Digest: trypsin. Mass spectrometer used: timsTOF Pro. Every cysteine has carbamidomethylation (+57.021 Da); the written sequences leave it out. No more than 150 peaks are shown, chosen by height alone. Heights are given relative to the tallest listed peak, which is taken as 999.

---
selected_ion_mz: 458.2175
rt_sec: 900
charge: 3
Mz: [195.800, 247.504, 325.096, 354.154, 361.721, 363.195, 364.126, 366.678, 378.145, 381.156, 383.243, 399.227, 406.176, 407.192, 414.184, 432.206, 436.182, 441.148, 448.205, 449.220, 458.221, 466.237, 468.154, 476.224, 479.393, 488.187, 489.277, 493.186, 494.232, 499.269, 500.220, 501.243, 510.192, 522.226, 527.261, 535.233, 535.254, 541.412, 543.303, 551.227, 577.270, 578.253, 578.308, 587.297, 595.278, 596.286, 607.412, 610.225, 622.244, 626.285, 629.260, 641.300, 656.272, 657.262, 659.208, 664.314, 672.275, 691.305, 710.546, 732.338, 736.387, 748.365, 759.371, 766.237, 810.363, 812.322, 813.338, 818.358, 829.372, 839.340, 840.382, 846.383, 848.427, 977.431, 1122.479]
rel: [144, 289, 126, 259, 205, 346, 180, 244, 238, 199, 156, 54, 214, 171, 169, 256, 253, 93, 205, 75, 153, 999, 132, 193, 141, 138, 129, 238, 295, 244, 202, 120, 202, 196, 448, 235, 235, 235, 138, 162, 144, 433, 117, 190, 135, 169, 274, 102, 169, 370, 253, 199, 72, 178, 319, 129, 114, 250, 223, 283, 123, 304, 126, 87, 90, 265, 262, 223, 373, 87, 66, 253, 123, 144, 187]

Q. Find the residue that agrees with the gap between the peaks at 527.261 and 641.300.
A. The observed gap, 114.039, agrees with the residue mass of asparagine (N), 114.043.

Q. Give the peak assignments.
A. 466.237 (y(3)), 595.278 (y(4)), 732.338 (y(5)), 366.678 (y(5)²⁺), 846.383 (y(6)), 1122.479 (y(8)), 527.261 (b(4)), 641.300 (b(5)), 449.220 (y(3)-NH3), 577.270 (y(4)-H2O), 578.253 (y(4)-NH3)

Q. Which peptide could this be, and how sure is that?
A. HLEFNHEQYR
Estimated probability: 0.98

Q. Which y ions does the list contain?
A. y3, y4, y5, y6 and y8.